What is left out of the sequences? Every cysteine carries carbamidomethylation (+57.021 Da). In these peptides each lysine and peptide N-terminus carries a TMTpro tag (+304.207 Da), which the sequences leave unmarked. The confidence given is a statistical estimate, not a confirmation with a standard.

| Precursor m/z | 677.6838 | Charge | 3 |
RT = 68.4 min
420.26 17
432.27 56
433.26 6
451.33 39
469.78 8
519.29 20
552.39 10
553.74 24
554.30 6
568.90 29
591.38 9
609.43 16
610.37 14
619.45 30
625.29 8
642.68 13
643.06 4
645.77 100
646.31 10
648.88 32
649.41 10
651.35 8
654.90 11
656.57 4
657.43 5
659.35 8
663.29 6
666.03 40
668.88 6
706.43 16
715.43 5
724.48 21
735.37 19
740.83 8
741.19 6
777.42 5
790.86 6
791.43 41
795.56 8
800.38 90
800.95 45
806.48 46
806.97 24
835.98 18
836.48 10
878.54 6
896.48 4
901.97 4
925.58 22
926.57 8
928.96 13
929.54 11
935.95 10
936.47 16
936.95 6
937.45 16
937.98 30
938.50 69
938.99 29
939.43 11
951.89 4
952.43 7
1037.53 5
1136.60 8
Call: DWEGTGRPLPADAWR (very strong)
Modifications: only the fixed ones; Theoretical neutral mass: 2030.0295 Da; Precursor error: +0.1 ppm; Backbone bonds with an ion: 7 of 14; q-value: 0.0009; Protein: 4-alpha-glucanotransferase (KY5_2788c, A0A291Q8G0); Organism: Streptomyces formicae; Measured neutral mass: 2030.030 Da
Peak assignments: b1 420.26; y3 432.27; y3 isotope 433.26; b7^2+ 553.74; y12^2+ 648.88; y6 715.43; b3 735.37; b12-18^2+ 791.43; b12^2+ 800.38; y14^2+ 806.48; b13^2+ 835.98; y8 925.58; y8 isotope 926.57; b14^2+ 928.96

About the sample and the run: The sample analysed here came from Streptomyces formicae. Enzyme used for proteolysis: trypsin. Instrument: Orbitrap Eclipse (fragmentation by CID). MS2 resolution: low (0.5 m/z tolerance).